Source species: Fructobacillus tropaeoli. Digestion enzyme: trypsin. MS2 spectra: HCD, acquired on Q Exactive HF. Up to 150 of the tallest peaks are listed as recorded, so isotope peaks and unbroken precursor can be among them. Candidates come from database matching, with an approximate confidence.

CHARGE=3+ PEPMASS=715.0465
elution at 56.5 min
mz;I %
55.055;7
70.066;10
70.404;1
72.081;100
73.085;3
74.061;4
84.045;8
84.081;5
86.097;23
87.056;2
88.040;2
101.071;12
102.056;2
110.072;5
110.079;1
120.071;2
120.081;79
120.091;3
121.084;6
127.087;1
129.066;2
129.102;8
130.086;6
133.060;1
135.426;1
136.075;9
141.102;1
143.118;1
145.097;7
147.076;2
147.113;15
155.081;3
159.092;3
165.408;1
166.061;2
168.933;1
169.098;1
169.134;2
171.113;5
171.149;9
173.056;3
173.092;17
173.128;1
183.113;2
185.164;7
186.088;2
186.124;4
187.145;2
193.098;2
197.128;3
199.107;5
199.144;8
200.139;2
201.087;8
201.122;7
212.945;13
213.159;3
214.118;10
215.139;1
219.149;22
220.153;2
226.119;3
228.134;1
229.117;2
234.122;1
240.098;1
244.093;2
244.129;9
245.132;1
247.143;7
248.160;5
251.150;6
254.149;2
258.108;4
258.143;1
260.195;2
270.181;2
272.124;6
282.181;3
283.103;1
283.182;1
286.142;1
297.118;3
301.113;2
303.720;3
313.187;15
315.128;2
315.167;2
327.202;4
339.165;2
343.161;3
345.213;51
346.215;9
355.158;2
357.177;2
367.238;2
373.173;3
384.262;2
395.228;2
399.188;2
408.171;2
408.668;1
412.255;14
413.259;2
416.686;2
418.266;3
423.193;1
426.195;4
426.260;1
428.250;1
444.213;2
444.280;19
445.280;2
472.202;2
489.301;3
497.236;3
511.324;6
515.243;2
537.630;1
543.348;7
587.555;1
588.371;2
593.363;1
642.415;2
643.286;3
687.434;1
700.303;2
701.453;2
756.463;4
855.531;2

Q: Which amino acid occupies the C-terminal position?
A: K, lysine.

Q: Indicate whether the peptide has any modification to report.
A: Yes. Modification(s): deamidation on N4.

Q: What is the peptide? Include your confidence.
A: LHGN(deam)GYGDQFVVVNVVVPTK (very likely)

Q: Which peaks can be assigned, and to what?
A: 147.113 is y1, 74.061 is y1^2+, 248.160 is y2, 345.213 is y3, 444.280 is y4, 543.348 is y5, 642.415 is y6, 756.463 is y7, 855.531 is y8, 251.150 is b2, 423.193 is b4, 643.286 is b6, 700.303 is b7, 408.171 is b8^2+, 472.202 is b9^2+, 129.102 is y1-H2O, 130.086 is y1-NH3, 327.202 is y3-H2O, 169.134 is internal-VP-CO, 171.113 is internal-PT-CO, 171.149 is internal-VV-CO, 173.056 is internal-GN(deam), 186.124 is internal-VN-CO, 197.128 is internal-VP, 199.107 is internal-PT, 199.144 is internal-VV, 214.118 is internal-VN, 219.149 is internal-FV-CO, 244.093 is internal-DQ, 247.143 is internal-FV, 301.113 is internal-GDQ, 313.187 is internal-VVN, 346.215 is internal-FVV, 412.255 is internal-VVVN, 445.280 is internal-FVVV, 70.066 is immonium P, 72.081 is immonium V, 84.045 is immonium Q-NH3, 84.081 is immonium K-NH3, 86.097 is immonium L/I, 87.056 is immonium N, 88.040 is immonium D, 101.071 is immonium Q, 110.072 is immonium H, 120.081 is immonium F, 136.075 is immonium Y, 73.085 is immonium V 13C, 121.084 is immonium F 13C, 220.153 is internal-FV-CO 13C, 413.259 is internal-VVVN 13C

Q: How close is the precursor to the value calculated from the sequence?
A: The expected m/z is 715.0443, making the error +3.1 ppm.

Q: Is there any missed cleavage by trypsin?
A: No missed cleavages.